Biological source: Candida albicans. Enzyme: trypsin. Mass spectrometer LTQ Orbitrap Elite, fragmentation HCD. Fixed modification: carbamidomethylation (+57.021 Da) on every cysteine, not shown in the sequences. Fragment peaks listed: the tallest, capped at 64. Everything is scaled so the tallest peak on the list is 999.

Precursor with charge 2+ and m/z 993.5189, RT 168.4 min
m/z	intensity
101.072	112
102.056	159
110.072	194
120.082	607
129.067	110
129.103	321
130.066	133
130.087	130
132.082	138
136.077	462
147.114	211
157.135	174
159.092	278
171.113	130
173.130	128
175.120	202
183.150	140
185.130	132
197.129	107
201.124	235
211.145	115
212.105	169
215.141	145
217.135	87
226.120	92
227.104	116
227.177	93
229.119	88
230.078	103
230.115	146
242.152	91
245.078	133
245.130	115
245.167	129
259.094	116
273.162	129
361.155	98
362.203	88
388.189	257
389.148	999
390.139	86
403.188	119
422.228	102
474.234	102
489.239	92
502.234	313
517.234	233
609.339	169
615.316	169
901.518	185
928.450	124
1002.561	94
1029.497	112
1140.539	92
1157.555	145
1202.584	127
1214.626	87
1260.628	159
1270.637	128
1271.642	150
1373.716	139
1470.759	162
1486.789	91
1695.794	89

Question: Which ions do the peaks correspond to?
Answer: y1 (175.120), y5 (609.339), y8 (928.450), y9 (1029.497), y10 (1157.555), y11 (1270.637), y13 (1470.759), b2 (201.124), b4 (403.188), y10-17 (1140.539), a2 (173.130), imm. Q (101.072), imm. F (120.082), imm. Y (136.077), y11 iso1 (1271.642)

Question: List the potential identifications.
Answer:
- VTSDISLIQTGFDIASYR [0.99]

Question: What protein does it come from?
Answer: Single-stranded DNA-binding protein (RIM1, Q5AA01), residues 105 to 122.

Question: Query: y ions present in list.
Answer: y1, y5, y8, y9, y10, y11 and y13.